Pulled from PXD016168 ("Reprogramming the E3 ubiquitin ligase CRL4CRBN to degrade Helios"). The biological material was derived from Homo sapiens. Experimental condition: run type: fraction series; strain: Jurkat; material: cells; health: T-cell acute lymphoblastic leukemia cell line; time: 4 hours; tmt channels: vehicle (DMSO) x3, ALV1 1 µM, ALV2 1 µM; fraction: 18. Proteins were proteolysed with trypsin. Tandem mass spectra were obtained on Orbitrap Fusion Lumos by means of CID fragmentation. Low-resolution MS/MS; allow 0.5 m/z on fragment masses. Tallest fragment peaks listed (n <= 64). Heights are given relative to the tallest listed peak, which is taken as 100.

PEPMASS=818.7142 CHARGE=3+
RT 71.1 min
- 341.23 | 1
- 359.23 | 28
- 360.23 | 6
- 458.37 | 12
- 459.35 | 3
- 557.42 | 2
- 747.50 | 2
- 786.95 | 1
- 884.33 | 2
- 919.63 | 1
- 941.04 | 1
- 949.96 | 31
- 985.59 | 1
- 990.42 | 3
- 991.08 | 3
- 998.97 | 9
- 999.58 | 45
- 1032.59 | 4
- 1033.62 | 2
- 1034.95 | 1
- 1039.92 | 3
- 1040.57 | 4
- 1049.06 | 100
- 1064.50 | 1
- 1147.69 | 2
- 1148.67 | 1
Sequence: [TMT6plex]-QC[Carbamidomethyl]TQATLDSC[Carbamidomethyl]EENMVVPSR
Confidence: 90%
Modifications: a TMT 6/10/11-plex tag on the N-terminus, carbamidomethylation on C2 and carbamidomethylation on C10
Molecular formula: C95[13C]4H165N28[15N]O37S3
Theoretical neutral mass: 2453.1188 Da
Bonds covered: 6 of 18
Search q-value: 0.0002
Protein: Mitotic checkpoint serine/threonine-protein kinase BUB1 (BUB1, O43683)
Species: Homo sapiens
Observed mass: 2453.121 Da
Order not shown by the fragments: Q1-Q4, A5-L7, S9-M14, P17-R19
Ions assigned: y3 at 359.23, y4 at 458.37, b15(2+) at 998.97, y3 M+1 at 360.23, b7 at 1032.59, y4 M+1 at 459.35, b7 M+1 at 1033.62, y5 at 557.42, b4 at 747.50, b8 at 1147.69, b8 M+1 at 1148.67